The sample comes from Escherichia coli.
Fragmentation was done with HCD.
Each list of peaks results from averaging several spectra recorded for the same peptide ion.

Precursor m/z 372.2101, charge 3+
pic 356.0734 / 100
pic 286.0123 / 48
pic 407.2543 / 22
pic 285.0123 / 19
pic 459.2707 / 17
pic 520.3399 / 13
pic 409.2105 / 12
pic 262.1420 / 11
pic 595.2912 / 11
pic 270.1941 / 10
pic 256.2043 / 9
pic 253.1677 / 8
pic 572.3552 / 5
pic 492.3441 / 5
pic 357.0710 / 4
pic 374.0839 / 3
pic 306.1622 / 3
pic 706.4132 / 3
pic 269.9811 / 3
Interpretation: LRHIWFDK (secure)
Formula: C54H79N15O11
Share of listed intensity explained: 31%
Protein's organism: Escherichia coli
Assigned peaks: b2-NH3 at 253.1677, y2 at 262.1420, b2 at 270.1941, b3 at 407.2543, y3 at 409.2105, a4 at 492.3441, b4 at 520.3399, y4 at 595.2912, b5 at 706.4132